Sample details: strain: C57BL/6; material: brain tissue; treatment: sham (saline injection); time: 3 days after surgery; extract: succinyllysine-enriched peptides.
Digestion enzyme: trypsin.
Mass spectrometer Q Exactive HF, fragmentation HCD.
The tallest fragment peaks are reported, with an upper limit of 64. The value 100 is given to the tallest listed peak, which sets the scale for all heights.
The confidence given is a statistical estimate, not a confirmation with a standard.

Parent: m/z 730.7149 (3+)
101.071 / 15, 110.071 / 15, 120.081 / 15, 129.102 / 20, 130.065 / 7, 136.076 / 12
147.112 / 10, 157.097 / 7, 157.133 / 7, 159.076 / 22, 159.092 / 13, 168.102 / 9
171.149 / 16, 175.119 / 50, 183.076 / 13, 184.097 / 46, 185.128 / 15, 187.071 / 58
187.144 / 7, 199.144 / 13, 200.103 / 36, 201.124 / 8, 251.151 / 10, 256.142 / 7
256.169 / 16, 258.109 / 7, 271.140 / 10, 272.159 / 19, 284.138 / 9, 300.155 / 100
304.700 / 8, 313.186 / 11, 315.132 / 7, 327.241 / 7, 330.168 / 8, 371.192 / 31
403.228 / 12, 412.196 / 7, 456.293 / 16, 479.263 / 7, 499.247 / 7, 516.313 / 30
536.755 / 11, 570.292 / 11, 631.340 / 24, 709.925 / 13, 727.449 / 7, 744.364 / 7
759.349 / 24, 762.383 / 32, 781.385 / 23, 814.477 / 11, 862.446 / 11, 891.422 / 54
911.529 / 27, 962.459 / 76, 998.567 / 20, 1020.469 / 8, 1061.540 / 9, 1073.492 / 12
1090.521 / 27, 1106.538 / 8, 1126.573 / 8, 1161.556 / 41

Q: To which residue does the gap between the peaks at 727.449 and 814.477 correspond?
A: A residue mass of 87.032, that of serine (S), matches the observed gap of 87.028.

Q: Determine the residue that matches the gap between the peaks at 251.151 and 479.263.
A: The distance between the peaks is 228.112, which fits the residue mass of lysine (K) with succinylation, 228.111.

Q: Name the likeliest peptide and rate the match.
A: IHK[Succinyl]TSNPWQSPSGTLPALR
Match probability: 99%
Competing matches: none in contention

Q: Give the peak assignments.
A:
- 101.071: imm. Q
- 110.071: imm. H
- 159.092: imm. W
- 175.119: y1
- 251.151: b2
- 456.293: y4
- 479.263: b3
- 727.449: y7
- 781.385: b6
- 814.477: y8
- 911.529: y9
- 998.567: y10

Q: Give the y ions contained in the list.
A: y1, y4, y7, y8, y9 and y10.

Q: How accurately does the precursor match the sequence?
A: Using the theoretical m/z of 730.7149, one obtains an error of 0.0 ppm.